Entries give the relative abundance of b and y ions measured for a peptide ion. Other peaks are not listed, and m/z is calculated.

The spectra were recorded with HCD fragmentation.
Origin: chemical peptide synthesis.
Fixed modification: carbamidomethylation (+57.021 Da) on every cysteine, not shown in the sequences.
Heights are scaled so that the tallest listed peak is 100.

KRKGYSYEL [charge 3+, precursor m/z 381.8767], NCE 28
	132.102(79) "y1"
	285.203(3) "b2"
	317.195(3) "b5²⁺"
	360.711(12) "b6²⁺"
	413.298(1) "b3"
	442.243(100) "b7²⁺"
	470.320(2) "b4"
	506.764(96) "b8²⁺"
	633.383(14) "b5"
	720.415(12) "b6"
	883.478(4) "b7"

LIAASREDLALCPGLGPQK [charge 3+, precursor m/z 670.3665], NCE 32
	147.113(11) "y1"
	227.175(22) "b2"
	275.171(2) "y2"
	298.213(5) "b3"
	348.706(19) "y7²⁺"
	372.224(16) "y3"
	428.721(10) "y8²⁺"
	429.246(26) "y4"
	485.263(6) "y9²⁺"
	485.272(6) "b9²⁺"
	520.781(4) "y10²⁺"
	520.790(4) "b10²⁺"
	542.330(6) "y5"
	599.351(15) "y6"
	696.404(100) "y7"
	777.409(2) "y14²⁺"
	820.925(5) "y15²⁺"
	856.435(51) "y8"
	856.443(51) "y16²⁺"
	856.452(51) "b8"
	891.962(80) "y17²⁺"
	948.504(10) "y18²⁺"
	969.519(17) "y9"
	969.536(17) "b9"
	1040.556(41) "y10"
	1040.573(41) "b10"
	1153.640(27) "y11"
	1153.658(27) "b11"
	1313.688(6) "b12"

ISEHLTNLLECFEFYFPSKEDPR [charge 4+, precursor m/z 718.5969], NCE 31
	175.119(4) "y1"
	201.123(1) "b2"
	272.172(100) "y2"
	387.199(1) "y3"
	398.203(3) "b7²⁺"
	414.714(1) "y7²⁺"
	454.745(5) "b8²⁺"
	467.225(2) "b4"
	488.248(1) "y8²⁺"
	511.287(1) "b9²⁺"
	516.241(1) "y4"
	521.249(1) "y12³⁺"
	569.780(1) "y9²⁺"
	574.592(1) "y13³⁺"
	575.809(1) "b10²⁺"
	580.309(3) "b5"
	643.314(3) "y10²⁺"
	681.357(2) "b6"
	707.836(3) "y11²⁺"
	731.368(1) "y6"
	781.370(4) "y12²⁺"
	793.880(1) "b13²⁺"
	795.400(16) "b7"
	828.421(11) "y7"
	861.385(5) "y13²⁺"
	908.484(22) "b8"
	925.906(7) "y14²⁺"
	975.489(4) "y8"
	982.448(2) "y15²⁺"
	1021.568(5) "b9"
	1138.553(2) "y9"
	1150.610(4) "b10"
	1285.621(1) "y10"
	1414.664(1) "y11"

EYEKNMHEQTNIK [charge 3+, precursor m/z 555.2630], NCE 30
	147.113(67) "y1"
	260.197(18) "y2"
	293.113(19) "b2"
	374.240(8) "y3"
	435.227(26) "y7²⁺"
	466.700(5) "b7²⁺"
	475.287(18) "y4"
	500.748(17) "y8²⁺"
	531.221(10) "b8²⁺"
	550.251(7) "b4"
	557.769(41) "y9²⁺"
	595.251(4) "b9²⁺"
	603.346(30) "y5"
	621.817(70) "y10²⁺"
	645.775(7) "b10²⁺"
	664.294(3) "b5"
	686.338(100) "y11²⁺"
	702.796(26) "b11²⁺"
	732.389(74) "y6"
	759.338(15) "b12²⁺"
	767.870(24) "y12²⁺"
	869.448(22) "y7"
	932.393(3) "b7"
	1000.488(3) "y8"
	1114.531(11) "y9"

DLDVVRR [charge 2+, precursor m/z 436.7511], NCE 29
	175.119(26) "y1"
	229.118(8) "b2"
	265.182(56) "y4²⁺"
	322.696(11) "y5²⁺"
	344.145(11) "b3"
	379.238(100) "y6²⁺"
	430.288(3) "y3"
	644.384(4) "y5"
	698.383(8) "b6"

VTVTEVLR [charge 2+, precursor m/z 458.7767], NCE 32
	175.119(12) "y1"
	201.123(40) "b2"
	288.203(4) "y2"
	309.184(2) "y5²⁺"
	358.719(1) "y6²⁺"
	387.271(15) "y3"
	401.239(2) "b4"
	516.314(24) "y4"
	530.282(1) "b5"
	617.362(97) "y5"
	716.430(100) "y6"
	817.478(47) "y7"

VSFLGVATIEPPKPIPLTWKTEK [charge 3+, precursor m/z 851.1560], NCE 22
	147.113(2) "y1"
	187.108(9) "b2"
	334.176(15) "b3"
	447.260(18) "b4"
	501.785(6) "y8²⁺"
	504.282(11) "b5"
	558.327(2) "y9²⁺"
	603.350(14) "b6"
	606.853(3) "y10²⁺"
	670.385(2) "b13²⁺"
	674.387(6) "b7"
	767.953(38) "y13²⁺"
	832.475(27) "y14²⁺"
	888.519(4) "b9"
	889.017(13) "y15²⁺"
	939.540(31) "y16²⁺"
	975.059(63) "y17²⁺"
	1002.562(8) "y8"
	1017.562(10) "b10"
	1024.593(19) "y18²⁺"
	1053.104(100) "y19²⁺"
	1109.646(28) "y20²⁺"
	1183.180(18) "y21²⁺"
	1212.699(2) "y10"
	1226.696(9) "y22²⁺"

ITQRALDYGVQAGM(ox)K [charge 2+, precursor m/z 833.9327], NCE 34
	147.113(32) "y1"
	294.148(11) "y2"
	351.170(20) "y3"
	422.207(19) "y4"
	499.299(10) "b4"
	683.420(14) "b6"
	798.447(100) "b7"
	961.510(15) "b8"
	1018.532(34) "b9"
	1117.600(42) "b10"
	1245.659(31) "b11"
	1316.696(22) "b12"
	1373.717(18) "b13"